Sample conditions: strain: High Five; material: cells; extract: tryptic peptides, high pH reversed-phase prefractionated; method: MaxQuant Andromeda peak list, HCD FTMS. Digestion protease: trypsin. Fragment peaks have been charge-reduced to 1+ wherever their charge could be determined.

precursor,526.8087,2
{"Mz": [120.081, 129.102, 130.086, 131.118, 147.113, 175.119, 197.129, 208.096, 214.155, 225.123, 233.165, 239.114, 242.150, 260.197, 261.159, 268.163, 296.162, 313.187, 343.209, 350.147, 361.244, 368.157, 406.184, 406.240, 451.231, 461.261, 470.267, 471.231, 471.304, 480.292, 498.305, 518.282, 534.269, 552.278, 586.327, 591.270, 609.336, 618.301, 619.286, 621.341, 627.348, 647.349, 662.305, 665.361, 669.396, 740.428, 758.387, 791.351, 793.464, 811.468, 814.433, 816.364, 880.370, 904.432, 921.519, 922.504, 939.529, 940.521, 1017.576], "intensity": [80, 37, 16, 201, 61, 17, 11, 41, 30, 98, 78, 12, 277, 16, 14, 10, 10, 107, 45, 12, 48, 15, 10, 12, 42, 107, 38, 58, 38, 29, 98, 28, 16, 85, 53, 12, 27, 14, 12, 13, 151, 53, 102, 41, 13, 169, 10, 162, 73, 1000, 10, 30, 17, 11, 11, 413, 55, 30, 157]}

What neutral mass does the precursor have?
It is 1051.603 Da, since (m/z − 1.00728) × 2 gives that value.

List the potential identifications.
LQAIEHTLK (secure, 99%)

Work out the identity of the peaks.
129.102: y1-H2O+ | 130.086: y1-NH3+ | 147.113: y1+ | 214.155: a2+ | 225.123: b2-NH3+ | 239.114: int HT | 242.150: b2+ | 260.197: y2+ | 296.162: b3-NH3+ | 313.187: b3+ | 350.147: int EHT-H2O | 361.244: y3+ | 368.157: int EHT | 406.240: y7++ | 451.231: int AIEH | 461.261: y8-H2O++ | 470.267: y8++ | 480.292: y4-H2O+ | 498.305: y4+ | 609.336: y5-H2O+ | 627.348: y5+ | 740.428: y6+ | 793.464: y7-H2O+ | 811.468: y7+ | 921.519: y8-H2O+ | 922.504: y8-NH3+ | 939.529: y8+

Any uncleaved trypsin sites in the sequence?
There are none.